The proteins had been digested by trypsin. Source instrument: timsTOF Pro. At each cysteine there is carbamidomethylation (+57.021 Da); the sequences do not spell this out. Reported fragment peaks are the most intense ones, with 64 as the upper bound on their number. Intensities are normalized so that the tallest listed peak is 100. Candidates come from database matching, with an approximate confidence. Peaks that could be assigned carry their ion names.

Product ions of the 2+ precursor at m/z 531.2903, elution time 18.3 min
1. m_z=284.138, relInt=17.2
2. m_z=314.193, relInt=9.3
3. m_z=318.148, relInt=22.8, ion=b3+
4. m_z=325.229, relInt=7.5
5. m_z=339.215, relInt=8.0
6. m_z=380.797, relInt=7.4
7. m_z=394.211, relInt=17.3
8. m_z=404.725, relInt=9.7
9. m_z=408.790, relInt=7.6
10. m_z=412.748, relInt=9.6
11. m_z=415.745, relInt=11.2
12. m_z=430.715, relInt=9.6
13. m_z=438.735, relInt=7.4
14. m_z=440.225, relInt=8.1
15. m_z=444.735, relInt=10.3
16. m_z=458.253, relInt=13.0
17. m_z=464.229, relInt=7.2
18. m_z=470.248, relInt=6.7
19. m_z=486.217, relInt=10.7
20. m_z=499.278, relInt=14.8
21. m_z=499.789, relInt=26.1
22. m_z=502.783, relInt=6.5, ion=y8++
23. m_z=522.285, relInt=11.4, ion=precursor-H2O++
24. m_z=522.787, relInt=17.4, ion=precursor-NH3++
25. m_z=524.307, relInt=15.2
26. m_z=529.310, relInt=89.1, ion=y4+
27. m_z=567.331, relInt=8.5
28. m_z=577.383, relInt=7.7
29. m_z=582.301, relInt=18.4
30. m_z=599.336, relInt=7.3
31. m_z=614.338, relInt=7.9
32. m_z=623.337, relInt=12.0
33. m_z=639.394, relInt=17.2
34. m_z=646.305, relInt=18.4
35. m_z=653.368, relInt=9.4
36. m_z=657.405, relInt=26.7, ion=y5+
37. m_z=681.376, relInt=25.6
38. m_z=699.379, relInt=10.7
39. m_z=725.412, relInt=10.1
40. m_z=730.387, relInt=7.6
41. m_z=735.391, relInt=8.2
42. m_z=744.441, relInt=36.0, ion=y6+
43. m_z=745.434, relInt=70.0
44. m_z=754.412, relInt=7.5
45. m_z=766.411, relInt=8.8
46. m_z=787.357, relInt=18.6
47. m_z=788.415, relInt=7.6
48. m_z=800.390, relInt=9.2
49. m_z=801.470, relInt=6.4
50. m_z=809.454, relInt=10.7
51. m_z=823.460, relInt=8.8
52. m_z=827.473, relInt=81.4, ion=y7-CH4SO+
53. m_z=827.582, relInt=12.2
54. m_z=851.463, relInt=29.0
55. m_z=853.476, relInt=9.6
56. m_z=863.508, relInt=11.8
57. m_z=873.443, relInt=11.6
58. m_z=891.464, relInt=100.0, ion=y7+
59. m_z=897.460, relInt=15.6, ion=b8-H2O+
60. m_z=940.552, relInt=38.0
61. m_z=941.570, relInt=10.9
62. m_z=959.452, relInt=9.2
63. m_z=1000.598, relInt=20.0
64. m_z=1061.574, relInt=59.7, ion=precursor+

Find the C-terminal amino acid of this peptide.
That is lysine (K).

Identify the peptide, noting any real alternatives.
  GLM(ox)SKPWVK (very strong)

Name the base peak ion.
The peak at m/z 891.464 is assigned to y7+, which represents the last 7 residues (MSKPWVK), charge 1+.

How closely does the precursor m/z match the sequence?
The m/z calculates to 531.2942, so the error is -7.4 ppm.

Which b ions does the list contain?
b3.